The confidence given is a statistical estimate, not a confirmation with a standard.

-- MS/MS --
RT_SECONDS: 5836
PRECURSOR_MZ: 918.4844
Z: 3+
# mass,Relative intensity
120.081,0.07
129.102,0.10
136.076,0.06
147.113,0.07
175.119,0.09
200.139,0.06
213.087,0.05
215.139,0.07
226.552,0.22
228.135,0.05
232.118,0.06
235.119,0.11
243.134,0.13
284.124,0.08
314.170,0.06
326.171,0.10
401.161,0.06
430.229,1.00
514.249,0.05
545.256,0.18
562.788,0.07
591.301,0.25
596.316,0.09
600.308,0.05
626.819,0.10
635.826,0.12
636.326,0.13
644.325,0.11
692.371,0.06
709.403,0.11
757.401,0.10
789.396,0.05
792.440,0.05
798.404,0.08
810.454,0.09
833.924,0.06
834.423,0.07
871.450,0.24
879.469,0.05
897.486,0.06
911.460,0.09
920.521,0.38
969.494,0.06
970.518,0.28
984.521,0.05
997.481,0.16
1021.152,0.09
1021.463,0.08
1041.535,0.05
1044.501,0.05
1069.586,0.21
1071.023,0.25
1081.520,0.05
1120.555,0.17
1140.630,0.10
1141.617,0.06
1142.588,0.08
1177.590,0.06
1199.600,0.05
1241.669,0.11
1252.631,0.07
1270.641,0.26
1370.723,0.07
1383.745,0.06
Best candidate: HPVYVLTSSGTGALETAVVNLVN(deam)PGEK
Estimated probability: 0.99
Lower-ranked matches: none in contention
PTMs: deamidation on N23 | Mass error: +1.1 ppm | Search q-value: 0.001 | Protein: Serine-pyruvate aminotransferase/archaeal aspartate aminotransferase (Ferpe_0342, H9UAE0) | Protein positions: 54-80 | Stretches of unproven order: H1-P2, V3-V5, P24-E26
Explained peaks: y(1)-18 at 129.102, Imm-Y at 136.076, y(1) at 147.113, internal NL-28 at 200.139, internal N(deam)P at 213.087, internal LT at 215.139, internal NL at 228.135, b(2) at 235.119, internal LE at 243.134, internal PGE at 284.124, internal ALE at 314.170, y(4) at 430.229, y(5) at 545.256, b(11)-18^2 at 562.788, b(12)-18^2 at 591.301, b(5) at 596.316, b(12)^2 at 600.308, b(13)-18^2 at 626.819, b(13)^2 at 635.826, b(13)^2 iso1 at 636.326, y(6) at 644.325, b(14)^2 at 692.371, b(6) at 709.403, y(7) at 757.401, b(7)-18 at 792.440, b(16)-18^2 at 798.404, b(7) at 810.454, b(17)-18^2 at 833.924, b(17)-18^2 iso1 at 834.423, y(8) at 871.450, b(8)-18 at 879.469, b(8) at 897.486, y(9) at 970.518, b(9) at 984.521, b(10) at 1041.535, y(10) at 1069.586, y(11) at 1140.630, b(11) at 1142.588, b(12) at 1199.600, y(12) at 1241.669, b(13)-18 at 1252.631, b(13) at 1270.641, y(13) at 1370.723, b(14) at 1383.745

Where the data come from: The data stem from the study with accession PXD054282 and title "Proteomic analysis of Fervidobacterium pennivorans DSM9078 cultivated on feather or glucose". This sample is of Fervidobacterium pennivorans DSM 9078 origin. Sample conditions: strain: DSM 9078; genome: CP003260. The proteins underwent trypsin digestion. Acquisition instrument: Orbitrap Exploris 480.